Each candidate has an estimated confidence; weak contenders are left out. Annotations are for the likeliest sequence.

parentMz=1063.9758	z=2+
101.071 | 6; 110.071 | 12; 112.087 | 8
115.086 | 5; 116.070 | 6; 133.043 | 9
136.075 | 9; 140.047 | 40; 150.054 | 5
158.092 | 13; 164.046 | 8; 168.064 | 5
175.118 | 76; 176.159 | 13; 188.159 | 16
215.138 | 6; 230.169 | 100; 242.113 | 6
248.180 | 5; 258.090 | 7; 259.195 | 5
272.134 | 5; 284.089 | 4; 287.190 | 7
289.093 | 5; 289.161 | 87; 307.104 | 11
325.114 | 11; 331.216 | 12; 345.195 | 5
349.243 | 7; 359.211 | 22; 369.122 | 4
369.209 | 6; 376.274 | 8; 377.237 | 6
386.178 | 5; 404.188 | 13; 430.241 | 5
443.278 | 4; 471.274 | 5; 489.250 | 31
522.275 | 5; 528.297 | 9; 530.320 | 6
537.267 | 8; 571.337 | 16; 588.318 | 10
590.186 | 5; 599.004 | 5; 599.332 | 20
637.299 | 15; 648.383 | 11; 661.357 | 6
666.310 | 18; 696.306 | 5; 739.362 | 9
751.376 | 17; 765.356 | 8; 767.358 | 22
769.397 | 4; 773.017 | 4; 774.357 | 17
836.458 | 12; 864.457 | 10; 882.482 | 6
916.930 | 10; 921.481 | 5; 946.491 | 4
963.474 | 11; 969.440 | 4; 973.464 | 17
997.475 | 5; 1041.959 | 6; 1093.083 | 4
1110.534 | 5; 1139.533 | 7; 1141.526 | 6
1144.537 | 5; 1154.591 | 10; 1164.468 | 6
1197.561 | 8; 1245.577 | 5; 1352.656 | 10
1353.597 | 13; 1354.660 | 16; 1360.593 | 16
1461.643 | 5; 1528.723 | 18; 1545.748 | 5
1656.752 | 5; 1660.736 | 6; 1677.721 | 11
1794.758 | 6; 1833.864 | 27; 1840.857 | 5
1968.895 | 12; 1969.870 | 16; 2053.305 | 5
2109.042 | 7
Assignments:
112.087	imm R-NH3
133.043	imm C(cam)
158.092	y1-NH3
175.118	y1
230.169	intact tag
272.134	y3-NH3
289.161	y3
349.243	a1
377.237	b1
386.178	y4-H2O
404.188	y4
537.267	b2
666.310	b3
739.362	a4
767.358	b4
774.357	y7
963.474	b6
1164.468	y10
1353.597	b9
1360.593	y12
1461.643	y13
Possible sequences:
1. [+229.1629]-FC[+57.0215]ETPVC[+57.0215]TEPC[+57.0215]LN[+0.9840]GGR (almost certain, 99%)
Modified residues: a TMT 6/10/11-plex tag on the N-terminus, carbamidomethylation on C2, carbamidomethylation on C7, carbamidomethylation on C11 and deamidation on N13 | Formula: C85[13C]4H140N23[15N]O30S3 | Error: -3.0 ppm | Share of listed intensity explained: 39% | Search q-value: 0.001 | From protein: EGF-like domain-containing protein (NEMVEDRAFT_v1g24372, A7SBY7) | Protein positions: 90-105 | Precursor neutral mass: 2125.937 Da | Order not fixed by the main ion series: P5-V6, C7-E9, P10-L12

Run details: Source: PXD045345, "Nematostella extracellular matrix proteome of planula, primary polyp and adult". Origin (species): Nematostella vectensis. Sample details: material: decellularized mesoglea (extracellular matrix). The digest was prepared with trypsin. Spectra were acquired on Q Exactive.